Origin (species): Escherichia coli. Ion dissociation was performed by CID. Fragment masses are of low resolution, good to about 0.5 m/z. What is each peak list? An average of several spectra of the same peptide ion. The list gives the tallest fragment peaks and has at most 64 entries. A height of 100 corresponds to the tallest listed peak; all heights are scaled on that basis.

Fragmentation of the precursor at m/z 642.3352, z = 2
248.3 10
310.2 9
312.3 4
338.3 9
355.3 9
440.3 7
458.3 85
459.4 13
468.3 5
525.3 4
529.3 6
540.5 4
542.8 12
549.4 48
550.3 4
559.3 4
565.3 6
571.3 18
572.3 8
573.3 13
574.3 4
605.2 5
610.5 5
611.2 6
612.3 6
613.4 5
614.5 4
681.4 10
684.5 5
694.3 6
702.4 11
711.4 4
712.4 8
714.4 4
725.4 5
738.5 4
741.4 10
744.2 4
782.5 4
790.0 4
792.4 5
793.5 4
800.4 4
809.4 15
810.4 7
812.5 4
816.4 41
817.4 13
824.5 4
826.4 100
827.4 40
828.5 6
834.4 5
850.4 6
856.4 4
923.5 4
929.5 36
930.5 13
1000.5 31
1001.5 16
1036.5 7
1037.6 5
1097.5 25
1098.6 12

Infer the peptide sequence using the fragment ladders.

Converting the precursor at m/z 642.3352 (2+) to neutral mass gives 1282.656 Da.

Reading the y ions from the C-terminus, with water plus a proton (19.018) as the start:
y2 248.3: +229.3 = perhaps D + N, or K/Q + T (order unknown)
y4 458.3: +210.0 = perhaps L/I + P (order unknown)
y5 573.3: +115.0 = D
y6 702.4: +129.1 = E
y7 816.4: +114.0 = N
y8 929.5: +113.1 = L/I
y9 1000.5: +71.0 = A
y10 1097.5: +97.0 = P
Subtract the last y ion from the whole peptide (MH+): 186.2 = W

b series, reading in from the N-terminus, initial value a proton (1.007):
b ion 355.3: +354.3 = a gap that this step does not resolve
b ion 468.3: +113.0 = L/I
b ion 711.4: +243.1 = perhaps D + K/Q, or E + N, or G + W, or R + S (order unknown)
b ion 826.4: +115.0 = D
b ion 923.5: +97.1 = P
b ion 1036.5: +113.0 = L/I
What remains between the final b ion and the whole peptide (MH+, less water)? 229.2 = perhaps D + N, or K/Q + T (order unknown)

That gives WPALNEDPL<229.3>; these steps do not settle the rest. I and L are not distinguished.

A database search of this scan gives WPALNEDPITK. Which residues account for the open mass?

Gap 229.3 -> TK (229.143)
The whole peptide comes to 1282.656 Da, against 1282.656 measured.

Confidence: near certain
Peak labels: y2 (248.3), y4 (458.3), y5 (573.3), y6 (702.4), y7 (816.4), y8 (929.5), y9 (1000.5), y10 (1097.5), y10++ (549.4), b3 (355.3), b4 (468.3), b6 (711.4), b7 (826.4), b8 (923.5), b9 (1036.5), b5-NH3 (565.3), b6-NH3 (694.3), b7-NH3 (809.4), y4 13C (459.4), y5 13C (574.3), b7-NH3 13C (810.4), y7 13C (817.4), b7 13C (827.4), y8 13C (930.5), y9 13C (1001.5), b9 13C (1037.6), y10 13C (1098.6)